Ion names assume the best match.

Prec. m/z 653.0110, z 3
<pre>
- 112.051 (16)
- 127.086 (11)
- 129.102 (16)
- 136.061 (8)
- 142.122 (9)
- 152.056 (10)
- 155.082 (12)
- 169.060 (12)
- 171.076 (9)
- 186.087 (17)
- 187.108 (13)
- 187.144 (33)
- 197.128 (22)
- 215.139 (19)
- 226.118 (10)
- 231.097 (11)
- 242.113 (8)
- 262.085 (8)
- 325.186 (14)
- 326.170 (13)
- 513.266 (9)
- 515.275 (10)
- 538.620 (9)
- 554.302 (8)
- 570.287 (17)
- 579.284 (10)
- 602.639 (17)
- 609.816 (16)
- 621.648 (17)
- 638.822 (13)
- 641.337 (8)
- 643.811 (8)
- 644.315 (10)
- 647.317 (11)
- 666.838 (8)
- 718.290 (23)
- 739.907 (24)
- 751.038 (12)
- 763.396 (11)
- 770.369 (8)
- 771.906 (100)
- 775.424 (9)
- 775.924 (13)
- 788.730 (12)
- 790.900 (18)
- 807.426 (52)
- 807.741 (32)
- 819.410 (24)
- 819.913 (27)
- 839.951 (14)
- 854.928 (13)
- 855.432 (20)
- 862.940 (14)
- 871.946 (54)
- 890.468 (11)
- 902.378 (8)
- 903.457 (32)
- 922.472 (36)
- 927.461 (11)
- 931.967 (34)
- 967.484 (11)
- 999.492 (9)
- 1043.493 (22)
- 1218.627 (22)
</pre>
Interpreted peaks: 187.144 a2+ | 197.128 b2-H2O+ | 215.139 b2+ | 231.097 y2-NH3+ | 325.186 int(PLN) | 326.170 b3-H2O+ | 538.620 y14+++ | 609.816 y10++ | 666.838 y11++ | 739.907 y13-CH4SO++ | 763.396 y13-NH3++ | 771.906 y13++ | 775.424 y14-CH4SO++ | 775.924 y14-CH4SO++ isotope | 807.426 y14++ | 839.951 y15-CH4SO++ | 862.940 y15-H2O++ | 871.946 y15++ | 890.468 y16-CH4SO++ | 922.472 y16++ | 1218.627 y10+
Assignment: LTEAPLNPKANREKM[Oxidation]TQ (probable)
Modifications: oxidation on M15
Chemical formula: C82H141N25O28S
Explained intensity: 45%
Backbone bonds with an ion: 6 of 16
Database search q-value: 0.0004
Order taken from the database: P5-L6, P8-Q17

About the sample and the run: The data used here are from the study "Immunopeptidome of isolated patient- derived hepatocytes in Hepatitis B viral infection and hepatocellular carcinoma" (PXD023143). The sample was taken from Homo sapiens. Sample conditions: extract: HLA-I bound peptides (immunoprecipitation). The peptides were not produced by a protease digestion step. Precursors were fragmented using HCD; instrument: Orbitrap Fusion Lumos.